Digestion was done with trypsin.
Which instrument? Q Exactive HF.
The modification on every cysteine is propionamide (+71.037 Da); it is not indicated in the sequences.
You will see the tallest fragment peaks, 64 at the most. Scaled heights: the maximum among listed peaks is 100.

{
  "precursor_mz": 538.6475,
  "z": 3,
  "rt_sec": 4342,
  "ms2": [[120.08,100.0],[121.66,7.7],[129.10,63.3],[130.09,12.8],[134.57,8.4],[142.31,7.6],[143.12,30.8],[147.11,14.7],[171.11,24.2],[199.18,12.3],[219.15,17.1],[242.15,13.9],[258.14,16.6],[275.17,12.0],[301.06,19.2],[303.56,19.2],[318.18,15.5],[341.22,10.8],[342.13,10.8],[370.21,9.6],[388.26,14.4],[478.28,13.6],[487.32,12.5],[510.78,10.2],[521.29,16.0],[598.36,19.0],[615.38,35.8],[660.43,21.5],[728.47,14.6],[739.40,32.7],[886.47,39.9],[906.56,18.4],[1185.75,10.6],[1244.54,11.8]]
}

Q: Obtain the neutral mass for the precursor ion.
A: From (m/z − 1.00728) × 3 we get 1612.921 Da.

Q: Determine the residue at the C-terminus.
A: It is lysine (K).

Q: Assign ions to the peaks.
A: immonium F = 120.08; y1-H2O = 129.10; y1-NH3 = 130.09; a2 = 143.12; y1 = 147.11; b2 = 171.11; internal LQ = 242.15; y2-NH3 = 258.14; y2 = 275.17; internal LQV = 341.22; b7++ = 370.21; y3 = 388.26; y4 = 487.32; y5-NH3 = 598.36; y5 = 615.38; y6 = 728.47; b7 = 739.40; b8 = 886.47

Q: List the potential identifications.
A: LGVKPEDFLQVLQK [99%]

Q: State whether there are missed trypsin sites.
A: Missed sites: 0.

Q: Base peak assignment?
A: m/z 120.08 represents immonium F, namely the immonium ion of phenylalanine.